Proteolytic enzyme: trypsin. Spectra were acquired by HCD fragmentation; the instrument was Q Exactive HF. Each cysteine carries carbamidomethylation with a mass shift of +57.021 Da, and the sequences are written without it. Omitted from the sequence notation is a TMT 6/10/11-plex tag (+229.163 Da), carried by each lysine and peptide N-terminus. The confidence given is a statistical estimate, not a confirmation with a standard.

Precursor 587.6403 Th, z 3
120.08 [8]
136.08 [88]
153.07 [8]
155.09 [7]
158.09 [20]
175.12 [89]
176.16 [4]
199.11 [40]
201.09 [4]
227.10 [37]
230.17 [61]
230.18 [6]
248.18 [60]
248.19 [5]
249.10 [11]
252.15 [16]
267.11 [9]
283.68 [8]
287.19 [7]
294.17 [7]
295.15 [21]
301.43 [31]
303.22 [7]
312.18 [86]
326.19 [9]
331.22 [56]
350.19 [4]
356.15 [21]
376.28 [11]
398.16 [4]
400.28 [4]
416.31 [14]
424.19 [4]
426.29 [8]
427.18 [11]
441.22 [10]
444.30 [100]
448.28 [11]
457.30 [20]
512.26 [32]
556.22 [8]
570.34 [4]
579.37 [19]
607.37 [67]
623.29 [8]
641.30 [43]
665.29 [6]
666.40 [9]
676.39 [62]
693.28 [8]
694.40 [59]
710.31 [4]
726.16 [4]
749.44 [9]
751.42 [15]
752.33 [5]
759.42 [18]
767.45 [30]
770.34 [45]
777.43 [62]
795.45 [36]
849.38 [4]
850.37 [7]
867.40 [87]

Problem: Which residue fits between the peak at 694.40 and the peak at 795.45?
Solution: The distance between the peaks is 101.05, which fits the residue mass of threonine (T), 101.05.

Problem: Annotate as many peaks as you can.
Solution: 175.12 -> y1 +R; 312.18 -> y2 +H; 441.22 -> y3 +E; 512.26 -> y4 +A; 641.30 -> y5 +E; 770.34 -> y6 +E; 867.40 -> y7 +P; 331.22 -> b1 +T; 444.30 -> b2 +L; 607.37 -> b3 +Y; 694.40 -> b4 +S; 795.45 -> b5 +T; 158.09 -> y1-NH3; 294.17 -> y2-H2O; 295.15 -> y2-NH3; 424.19 -> y3-NH3; 623.29 -> y5-H2O; 752.33 -> y6-H2O; 849.38 -> y7-H2O; 850.37 -> y7-NH3; 426.29 -> b2-H2O; 676.39 -> b4-H2O; 777.43 -> b5-H2O; 303.22 -> a1; 416.31 -> a2; 579.37 -> a3; 666.40 -> a4; 767.45 -> a5; 199.11 -> PE-CO internal; 201.09 -> EA internal; 227.10 -> PE internal; 249.10 -> EH-H2O internal; 267.11 -> EH internal; 356.15 -> PEE internal; 427.18 -> PEEA internal; 556.22 -> PEEAE internal; 693.28 -> PEEAEH internal; 136.08 -> Imm-Y; 230.17 -> tag ion

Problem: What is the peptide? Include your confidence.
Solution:
1. TLYSTVPEEAEHR [99%]

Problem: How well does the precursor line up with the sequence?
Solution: The calculated m/z comes out at 587.6387, for an error of +2.7 ppm.

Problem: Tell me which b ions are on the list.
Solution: b1, b2, b3, b4 and b5.